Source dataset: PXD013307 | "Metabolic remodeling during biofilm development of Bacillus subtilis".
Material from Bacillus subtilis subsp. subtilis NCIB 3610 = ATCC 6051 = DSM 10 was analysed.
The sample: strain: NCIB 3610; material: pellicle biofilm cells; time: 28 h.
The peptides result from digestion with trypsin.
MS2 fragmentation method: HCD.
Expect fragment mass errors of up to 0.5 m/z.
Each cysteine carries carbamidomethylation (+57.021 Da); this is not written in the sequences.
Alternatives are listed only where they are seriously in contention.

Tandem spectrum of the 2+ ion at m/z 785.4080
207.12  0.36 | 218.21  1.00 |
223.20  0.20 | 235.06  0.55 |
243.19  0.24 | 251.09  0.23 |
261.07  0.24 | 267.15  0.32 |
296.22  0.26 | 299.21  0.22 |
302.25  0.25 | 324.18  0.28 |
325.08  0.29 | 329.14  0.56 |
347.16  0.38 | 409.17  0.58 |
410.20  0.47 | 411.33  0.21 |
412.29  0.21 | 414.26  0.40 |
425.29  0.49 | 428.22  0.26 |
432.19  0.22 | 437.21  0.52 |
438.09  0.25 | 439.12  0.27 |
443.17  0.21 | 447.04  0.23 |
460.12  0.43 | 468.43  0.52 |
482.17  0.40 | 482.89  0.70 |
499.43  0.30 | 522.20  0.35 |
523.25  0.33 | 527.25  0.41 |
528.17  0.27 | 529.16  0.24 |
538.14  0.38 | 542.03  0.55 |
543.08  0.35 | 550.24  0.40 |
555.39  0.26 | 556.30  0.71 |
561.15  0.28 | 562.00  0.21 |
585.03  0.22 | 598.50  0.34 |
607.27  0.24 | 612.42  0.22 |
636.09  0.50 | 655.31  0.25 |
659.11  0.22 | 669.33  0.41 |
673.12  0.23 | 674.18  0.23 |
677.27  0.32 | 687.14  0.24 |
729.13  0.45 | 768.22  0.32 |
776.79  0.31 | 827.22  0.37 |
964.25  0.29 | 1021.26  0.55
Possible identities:
1. LGEHLFEHFIEAK (confidence 99%)
PTMs: none
Molecular formula: C74H108N18O20
Monoisotopic mass: 1568.7987 Da
Precursor mass error: +1.7 ppm
Explained intensity: 19%
Backbone bonds with an ion: 8 of 12
Protein match: Glutamine synthetase (glnA, P12425)
Location: 409-421
Neutral mass: 1568.801 Da
Peptide ends: one end was not made by the enzyme
Stretches of unproven order: G2-E3, F6-H8, A12-K13
Fragment ions:
207.12  0.36 (?) | 218.21  1.00 (y2) |
223.20  0.20 (?) | 235.06  0.55 (?) |
243.19  0.24 (?) | 251.09  0.23 (?) |
261.07  0.24 (?) | 267.15  0.32 (?) |
296.22  0.26 (?) | 299.21  0.22 (?) |
302.25  0.25 (?) | 324.18  0.28 (?) |
325.08  0.29 (?) | 329.14  0.56 (?) |
347.16  0.38 (y3) | 409.17  0.58 (?) |
410.20  0.47 (?) | 411.33  0.21 (?) |
412.29  0.21 (?) | 414.26  0.40 (?) |
425.29  0.49 (?) | 428.22  0.26 (?) |
432.19  0.22 (?) | 437.21  0.52 (b4) |
438.09  0.25 (?) | 439.12  0.27 (?) |
443.17  0.21 (y4-NH3) | 447.04  0.23 (?) |
460.12  0.43 (y4) | 468.43  0.52 (?) |
482.17  0.40 (?) | 482.89  0.70 (?) |
499.43  0.30 (?) | 522.20  0.35 (?) |
523.25  0.33 (?) | 527.25  0.41 (?) |
528.17  0.27 (?) | 529.16  0.24 (?) |
538.14  0.38 (?) | 542.03  0.55 (?) |
543.08  0.35 (?) | 550.24  0.40 (b5) |
555.39  0.26 (?) | 556.30  0.71 (?) |
561.15  0.28 (?) | 562.00  0.21 (?) |
585.03  0.22 (?) | 598.50  0.34 (?) |
607.27  0.24 (y5) | 612.42  0.22 (b10++) |
636.09  0.50 (y10++) | 655.31  0.25 (?) |
659.11  0.22 (?) | 669.33  0.41 (?) |
673.12  0.23 (?) | 674.18  0.23 (?) |
677.27  0.32 (?) | 687.14  0.24 (?) |
729.13  0.45 (y12++) | 768.22  0.32 (?) |
776.79  0.31 (?) | 827.22  0.37 (?) |
964.25  0.29 (?) | 1021.26  0.55 (?)